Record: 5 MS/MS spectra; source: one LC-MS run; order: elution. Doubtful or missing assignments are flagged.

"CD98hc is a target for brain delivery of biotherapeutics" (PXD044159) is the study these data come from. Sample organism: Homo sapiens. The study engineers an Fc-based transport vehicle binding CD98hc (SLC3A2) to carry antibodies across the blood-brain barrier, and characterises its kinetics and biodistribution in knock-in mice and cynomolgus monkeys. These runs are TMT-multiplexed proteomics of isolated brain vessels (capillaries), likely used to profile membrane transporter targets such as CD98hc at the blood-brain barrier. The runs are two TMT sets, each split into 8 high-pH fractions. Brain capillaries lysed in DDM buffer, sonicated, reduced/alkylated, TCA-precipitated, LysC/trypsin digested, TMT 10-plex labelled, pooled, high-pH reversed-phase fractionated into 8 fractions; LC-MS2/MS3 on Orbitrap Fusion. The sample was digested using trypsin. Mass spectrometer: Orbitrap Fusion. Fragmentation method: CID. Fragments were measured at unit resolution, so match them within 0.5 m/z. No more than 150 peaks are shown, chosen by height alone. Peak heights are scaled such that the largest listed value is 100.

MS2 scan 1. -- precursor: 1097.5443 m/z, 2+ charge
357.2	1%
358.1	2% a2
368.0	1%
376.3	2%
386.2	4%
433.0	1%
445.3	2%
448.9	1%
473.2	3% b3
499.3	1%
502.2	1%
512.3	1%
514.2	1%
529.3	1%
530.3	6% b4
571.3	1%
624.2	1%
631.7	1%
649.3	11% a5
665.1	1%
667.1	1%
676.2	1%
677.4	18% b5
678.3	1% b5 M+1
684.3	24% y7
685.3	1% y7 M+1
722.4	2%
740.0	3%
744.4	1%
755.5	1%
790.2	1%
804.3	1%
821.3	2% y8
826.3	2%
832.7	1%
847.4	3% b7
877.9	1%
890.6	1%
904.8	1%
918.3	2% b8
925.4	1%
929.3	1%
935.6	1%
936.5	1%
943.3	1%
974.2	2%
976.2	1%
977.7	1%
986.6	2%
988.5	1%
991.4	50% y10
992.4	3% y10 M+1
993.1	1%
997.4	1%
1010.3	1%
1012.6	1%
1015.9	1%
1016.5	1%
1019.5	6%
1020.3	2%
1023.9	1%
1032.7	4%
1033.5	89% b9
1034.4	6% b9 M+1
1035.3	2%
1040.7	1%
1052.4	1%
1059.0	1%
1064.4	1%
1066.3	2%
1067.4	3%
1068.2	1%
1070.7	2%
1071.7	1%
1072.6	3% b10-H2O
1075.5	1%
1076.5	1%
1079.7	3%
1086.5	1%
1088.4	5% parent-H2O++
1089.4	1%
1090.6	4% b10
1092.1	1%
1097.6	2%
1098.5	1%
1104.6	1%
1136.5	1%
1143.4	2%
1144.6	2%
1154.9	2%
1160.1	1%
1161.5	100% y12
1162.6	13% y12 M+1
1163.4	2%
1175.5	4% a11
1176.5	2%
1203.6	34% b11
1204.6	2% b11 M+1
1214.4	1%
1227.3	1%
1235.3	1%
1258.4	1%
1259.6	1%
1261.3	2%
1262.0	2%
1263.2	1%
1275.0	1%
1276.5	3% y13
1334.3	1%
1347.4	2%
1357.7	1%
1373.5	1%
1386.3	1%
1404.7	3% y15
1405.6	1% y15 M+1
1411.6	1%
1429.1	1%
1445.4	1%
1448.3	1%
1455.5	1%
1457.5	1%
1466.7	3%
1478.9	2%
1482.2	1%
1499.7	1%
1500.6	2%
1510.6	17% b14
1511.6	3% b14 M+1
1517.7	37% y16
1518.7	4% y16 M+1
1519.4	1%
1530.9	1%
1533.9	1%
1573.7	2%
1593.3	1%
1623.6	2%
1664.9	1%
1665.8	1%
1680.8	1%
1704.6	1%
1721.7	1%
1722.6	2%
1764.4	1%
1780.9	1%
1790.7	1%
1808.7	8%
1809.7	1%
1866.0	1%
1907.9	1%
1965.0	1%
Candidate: [TMT6plex]-GVSGFP[Oxidation]GADGIP[Oxidation]GHP[Oxidation]GQGGPR [more likely than not]

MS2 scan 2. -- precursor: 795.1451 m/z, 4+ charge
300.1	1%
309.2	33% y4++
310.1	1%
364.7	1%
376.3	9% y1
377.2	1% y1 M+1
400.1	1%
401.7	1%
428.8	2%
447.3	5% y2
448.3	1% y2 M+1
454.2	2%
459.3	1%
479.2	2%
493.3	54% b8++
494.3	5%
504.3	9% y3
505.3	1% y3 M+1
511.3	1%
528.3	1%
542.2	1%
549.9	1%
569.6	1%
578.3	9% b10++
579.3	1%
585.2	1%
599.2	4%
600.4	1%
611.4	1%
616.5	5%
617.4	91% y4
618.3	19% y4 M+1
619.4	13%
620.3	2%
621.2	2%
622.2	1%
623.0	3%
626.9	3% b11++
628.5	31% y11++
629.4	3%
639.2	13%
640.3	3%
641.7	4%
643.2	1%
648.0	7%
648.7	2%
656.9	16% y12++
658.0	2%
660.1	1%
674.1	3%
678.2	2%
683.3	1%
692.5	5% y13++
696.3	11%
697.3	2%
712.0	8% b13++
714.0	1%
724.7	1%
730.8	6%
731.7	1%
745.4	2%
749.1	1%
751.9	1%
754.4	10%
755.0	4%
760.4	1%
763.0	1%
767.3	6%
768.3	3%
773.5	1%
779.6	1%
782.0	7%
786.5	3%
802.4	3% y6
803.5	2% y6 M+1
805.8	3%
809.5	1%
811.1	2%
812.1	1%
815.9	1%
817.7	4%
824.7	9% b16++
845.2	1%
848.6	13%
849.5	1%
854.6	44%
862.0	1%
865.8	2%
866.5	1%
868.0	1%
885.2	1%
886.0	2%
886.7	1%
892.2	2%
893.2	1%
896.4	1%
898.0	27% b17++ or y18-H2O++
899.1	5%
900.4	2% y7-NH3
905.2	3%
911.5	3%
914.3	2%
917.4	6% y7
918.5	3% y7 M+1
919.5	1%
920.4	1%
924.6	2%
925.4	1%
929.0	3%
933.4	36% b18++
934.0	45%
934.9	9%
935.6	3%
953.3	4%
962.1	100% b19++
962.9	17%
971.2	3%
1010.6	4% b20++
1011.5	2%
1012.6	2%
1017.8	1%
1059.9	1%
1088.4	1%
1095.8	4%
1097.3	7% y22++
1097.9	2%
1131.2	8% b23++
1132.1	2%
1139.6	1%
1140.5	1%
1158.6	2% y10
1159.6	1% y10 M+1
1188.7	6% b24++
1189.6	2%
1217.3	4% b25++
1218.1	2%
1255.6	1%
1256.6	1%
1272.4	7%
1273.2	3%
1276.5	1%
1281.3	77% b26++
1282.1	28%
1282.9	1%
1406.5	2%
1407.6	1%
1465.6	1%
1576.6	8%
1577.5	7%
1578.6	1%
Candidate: [TMT6plex]-GAP[Oxidation]GDRGEP[Oxidation]GPP[Oxidation]GPAGFAGPP[Oxidation]GADGQP[Oxidation]GAK[TMT6plex] [more likely than not]

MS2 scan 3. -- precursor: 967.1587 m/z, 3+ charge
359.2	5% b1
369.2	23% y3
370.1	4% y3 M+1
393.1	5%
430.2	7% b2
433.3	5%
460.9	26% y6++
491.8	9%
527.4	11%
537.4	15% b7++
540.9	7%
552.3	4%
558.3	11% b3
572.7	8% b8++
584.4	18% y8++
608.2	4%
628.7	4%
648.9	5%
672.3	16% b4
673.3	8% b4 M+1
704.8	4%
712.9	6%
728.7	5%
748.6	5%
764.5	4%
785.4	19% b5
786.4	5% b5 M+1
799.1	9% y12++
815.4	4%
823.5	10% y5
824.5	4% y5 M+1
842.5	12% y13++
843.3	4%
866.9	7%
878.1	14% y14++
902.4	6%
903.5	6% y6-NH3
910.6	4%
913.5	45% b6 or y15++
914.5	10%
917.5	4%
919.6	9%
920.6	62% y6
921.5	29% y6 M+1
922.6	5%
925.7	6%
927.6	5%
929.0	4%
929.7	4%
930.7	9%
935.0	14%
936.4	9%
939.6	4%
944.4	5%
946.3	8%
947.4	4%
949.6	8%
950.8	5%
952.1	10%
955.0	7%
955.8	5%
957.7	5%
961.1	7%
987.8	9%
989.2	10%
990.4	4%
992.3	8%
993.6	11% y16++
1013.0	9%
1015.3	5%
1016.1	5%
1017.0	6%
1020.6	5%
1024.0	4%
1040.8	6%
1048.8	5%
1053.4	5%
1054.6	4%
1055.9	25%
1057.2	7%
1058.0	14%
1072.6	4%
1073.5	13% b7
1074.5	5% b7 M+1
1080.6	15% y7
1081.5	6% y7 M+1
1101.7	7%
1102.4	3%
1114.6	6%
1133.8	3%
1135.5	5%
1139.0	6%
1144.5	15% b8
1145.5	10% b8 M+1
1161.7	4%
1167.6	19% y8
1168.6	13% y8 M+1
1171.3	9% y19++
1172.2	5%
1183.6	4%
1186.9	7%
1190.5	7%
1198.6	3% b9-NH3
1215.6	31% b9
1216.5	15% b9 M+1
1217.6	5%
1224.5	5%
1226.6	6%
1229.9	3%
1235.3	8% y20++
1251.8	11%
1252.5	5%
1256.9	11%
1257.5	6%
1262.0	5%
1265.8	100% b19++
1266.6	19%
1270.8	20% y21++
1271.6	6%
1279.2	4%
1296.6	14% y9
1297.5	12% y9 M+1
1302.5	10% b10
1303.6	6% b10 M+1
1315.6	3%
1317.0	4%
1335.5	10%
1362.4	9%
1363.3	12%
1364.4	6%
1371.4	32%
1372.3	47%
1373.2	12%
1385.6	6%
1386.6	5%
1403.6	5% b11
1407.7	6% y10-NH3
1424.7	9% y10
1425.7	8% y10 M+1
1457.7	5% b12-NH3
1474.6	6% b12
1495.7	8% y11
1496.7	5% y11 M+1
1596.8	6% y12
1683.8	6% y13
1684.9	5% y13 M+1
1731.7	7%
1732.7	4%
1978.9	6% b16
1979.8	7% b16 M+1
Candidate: [TMT6plex]-EAQNLQC[Carbamidomethyl]AASTAQESC[Carbamidomethyl]PPK[TMT6plex]PPR with an M+1 precursor [almost certain]

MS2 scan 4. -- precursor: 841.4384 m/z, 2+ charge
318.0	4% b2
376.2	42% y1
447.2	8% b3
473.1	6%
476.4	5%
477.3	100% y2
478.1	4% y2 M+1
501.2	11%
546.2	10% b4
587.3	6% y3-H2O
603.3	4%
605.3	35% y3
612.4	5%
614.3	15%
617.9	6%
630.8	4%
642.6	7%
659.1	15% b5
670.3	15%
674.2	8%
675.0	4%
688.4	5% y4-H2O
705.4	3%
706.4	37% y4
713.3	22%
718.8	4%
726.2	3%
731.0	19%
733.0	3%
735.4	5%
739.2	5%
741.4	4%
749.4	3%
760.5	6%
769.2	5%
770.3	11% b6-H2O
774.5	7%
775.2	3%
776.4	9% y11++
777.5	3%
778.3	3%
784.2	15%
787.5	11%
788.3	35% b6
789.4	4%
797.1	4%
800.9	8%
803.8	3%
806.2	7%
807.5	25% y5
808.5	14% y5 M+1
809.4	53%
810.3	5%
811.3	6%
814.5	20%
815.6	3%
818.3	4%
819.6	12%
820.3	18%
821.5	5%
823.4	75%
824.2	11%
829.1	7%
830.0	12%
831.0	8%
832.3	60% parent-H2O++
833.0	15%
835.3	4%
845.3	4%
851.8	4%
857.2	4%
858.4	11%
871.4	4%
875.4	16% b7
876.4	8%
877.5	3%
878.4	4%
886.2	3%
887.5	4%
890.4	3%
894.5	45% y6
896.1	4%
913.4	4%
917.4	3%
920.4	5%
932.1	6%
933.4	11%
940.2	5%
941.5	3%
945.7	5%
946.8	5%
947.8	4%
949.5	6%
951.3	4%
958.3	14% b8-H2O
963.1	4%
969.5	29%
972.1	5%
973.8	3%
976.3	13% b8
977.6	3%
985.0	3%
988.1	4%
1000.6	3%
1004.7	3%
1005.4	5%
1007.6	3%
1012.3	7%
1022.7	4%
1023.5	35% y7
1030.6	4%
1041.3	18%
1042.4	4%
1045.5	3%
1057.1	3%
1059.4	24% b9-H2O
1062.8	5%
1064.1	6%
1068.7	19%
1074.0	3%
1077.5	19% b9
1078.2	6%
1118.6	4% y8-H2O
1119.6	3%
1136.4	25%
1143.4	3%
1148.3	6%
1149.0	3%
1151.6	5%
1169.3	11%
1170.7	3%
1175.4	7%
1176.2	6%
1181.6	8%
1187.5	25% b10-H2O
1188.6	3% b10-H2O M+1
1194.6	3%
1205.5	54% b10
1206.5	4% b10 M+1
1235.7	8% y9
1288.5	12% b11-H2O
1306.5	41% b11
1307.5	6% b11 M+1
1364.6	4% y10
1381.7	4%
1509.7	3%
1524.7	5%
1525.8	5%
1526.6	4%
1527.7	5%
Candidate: MWEVLESTTQTK[TMT6plex] [almost certain]

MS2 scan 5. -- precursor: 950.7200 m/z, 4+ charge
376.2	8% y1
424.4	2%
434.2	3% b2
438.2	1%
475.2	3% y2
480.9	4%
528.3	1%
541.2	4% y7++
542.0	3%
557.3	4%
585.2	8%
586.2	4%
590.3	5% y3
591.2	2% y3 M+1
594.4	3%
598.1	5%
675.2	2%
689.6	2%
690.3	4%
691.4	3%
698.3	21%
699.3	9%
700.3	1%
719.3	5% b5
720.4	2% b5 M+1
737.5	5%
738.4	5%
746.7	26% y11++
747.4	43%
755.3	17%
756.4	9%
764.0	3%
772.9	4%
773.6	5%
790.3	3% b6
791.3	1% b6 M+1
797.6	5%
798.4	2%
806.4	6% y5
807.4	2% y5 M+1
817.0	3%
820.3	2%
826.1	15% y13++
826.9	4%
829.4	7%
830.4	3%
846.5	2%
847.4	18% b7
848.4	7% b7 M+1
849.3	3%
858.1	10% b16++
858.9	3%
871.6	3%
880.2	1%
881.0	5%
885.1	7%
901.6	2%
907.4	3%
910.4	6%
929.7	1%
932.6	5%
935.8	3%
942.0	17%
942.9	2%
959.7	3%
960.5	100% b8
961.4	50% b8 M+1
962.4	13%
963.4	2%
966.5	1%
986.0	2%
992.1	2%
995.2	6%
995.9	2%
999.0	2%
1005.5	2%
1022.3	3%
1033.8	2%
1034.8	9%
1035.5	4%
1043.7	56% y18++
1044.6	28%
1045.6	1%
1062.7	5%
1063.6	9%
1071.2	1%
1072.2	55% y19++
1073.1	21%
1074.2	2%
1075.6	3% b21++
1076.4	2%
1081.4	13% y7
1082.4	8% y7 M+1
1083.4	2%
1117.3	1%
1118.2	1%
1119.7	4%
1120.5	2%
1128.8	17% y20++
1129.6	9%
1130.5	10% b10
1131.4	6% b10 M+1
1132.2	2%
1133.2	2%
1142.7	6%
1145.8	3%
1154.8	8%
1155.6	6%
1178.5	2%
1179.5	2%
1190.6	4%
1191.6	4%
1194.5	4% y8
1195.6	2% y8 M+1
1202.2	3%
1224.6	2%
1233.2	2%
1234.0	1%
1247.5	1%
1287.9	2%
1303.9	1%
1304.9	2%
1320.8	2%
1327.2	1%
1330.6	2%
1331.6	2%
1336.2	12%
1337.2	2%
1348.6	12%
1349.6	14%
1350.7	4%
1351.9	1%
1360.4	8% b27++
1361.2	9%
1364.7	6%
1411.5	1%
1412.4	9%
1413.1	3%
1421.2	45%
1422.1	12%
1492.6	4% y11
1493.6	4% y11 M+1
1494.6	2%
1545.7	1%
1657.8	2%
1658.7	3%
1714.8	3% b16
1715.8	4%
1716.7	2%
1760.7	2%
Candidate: [TMT6plex]-GFP[Oxidation]GDAGLP[Oxidation]GPP[Oxidation]GFLGPP[Oxidation]GPAGTP[Oxidation]GQIDC[Carbamidomethyl]DTDVK[TMT6plex] [about even]